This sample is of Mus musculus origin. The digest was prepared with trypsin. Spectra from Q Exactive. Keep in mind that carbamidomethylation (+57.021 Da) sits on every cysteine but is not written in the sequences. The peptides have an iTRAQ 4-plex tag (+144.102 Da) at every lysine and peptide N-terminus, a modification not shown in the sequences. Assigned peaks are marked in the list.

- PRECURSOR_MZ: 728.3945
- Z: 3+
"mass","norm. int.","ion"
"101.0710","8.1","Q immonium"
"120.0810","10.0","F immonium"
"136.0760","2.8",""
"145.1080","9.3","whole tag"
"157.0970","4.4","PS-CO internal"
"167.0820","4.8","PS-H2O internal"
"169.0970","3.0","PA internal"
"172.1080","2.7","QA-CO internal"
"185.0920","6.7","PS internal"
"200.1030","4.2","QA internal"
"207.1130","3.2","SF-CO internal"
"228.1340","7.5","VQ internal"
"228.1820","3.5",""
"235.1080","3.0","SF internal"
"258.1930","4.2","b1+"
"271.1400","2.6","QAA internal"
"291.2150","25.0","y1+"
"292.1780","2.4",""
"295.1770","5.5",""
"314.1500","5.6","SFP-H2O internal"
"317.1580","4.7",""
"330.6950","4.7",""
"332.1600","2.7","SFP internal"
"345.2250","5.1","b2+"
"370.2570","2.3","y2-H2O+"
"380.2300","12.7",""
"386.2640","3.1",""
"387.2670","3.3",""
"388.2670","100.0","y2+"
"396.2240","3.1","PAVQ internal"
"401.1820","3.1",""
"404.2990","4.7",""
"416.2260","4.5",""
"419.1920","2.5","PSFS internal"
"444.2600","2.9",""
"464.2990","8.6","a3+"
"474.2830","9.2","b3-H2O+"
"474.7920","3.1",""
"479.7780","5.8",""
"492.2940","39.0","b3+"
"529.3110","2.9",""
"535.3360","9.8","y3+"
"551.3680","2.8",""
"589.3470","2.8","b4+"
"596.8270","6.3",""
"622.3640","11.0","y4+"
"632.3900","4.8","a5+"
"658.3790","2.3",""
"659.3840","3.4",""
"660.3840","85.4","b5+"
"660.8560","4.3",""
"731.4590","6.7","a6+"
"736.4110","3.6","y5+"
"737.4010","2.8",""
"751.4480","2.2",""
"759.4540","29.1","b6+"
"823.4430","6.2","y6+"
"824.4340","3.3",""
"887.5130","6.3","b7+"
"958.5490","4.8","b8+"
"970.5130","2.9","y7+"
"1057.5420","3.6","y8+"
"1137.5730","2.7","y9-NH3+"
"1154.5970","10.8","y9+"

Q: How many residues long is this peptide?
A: 18 amino acid residues.

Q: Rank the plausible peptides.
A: {"ISFPAVQAAPSFSNSFPK": "99%"}

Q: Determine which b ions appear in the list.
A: b1, b2, b3, b4, b5, b6, b7 and b8.

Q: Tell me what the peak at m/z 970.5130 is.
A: The ion y7+ gives the peak at m/z 970.5130; it corresponds to the last 7 residues (FSNSFPK), charge 1+.

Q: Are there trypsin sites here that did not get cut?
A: No, none.